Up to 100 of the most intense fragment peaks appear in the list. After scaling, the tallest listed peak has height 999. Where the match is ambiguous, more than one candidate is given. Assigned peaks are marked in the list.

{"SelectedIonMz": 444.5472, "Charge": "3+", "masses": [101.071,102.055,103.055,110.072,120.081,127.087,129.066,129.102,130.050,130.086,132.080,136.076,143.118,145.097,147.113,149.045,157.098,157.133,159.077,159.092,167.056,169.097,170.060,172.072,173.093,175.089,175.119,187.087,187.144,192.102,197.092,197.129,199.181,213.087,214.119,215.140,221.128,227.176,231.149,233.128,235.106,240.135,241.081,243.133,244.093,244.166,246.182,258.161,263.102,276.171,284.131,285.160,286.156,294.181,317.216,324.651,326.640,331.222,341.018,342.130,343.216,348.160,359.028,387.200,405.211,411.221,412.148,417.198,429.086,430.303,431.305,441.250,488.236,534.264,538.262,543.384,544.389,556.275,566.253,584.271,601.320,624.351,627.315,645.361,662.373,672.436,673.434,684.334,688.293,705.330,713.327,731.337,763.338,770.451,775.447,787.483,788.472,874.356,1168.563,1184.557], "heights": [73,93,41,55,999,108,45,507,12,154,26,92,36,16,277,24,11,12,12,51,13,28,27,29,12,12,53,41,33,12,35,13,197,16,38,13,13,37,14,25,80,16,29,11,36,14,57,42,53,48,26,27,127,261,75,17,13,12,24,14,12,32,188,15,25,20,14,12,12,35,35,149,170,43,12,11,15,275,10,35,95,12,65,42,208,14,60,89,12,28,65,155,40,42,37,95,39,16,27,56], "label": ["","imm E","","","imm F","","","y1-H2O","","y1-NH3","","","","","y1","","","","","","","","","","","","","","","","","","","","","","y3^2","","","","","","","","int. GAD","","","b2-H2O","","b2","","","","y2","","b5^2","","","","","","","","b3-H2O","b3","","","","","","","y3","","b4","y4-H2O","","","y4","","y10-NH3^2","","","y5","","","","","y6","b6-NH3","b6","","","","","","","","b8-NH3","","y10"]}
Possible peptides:
- FKEENGADFFK, probability 99%
Modifications: none; Calculated monoisotopic mass: 1330.6194 Da; Precursor mass error: +0.3 ppm; Source protein: Uroporphyrinogen decarboxylase (NEMVEDRAFT_v1g190553, A7SJQ0); Protein positions: 48-58; Protein's organism: Nematostella vectensis; Neutral mass: 1330.620 Da

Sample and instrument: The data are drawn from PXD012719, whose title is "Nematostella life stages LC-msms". Organism(s): Nematostella vectensis. The peptides come from proteins digested with trypsin. MS instrument: Q Exactive. Peaks come from MaxQuant's processed lists, in which most multiply charged fragments are given as 1+.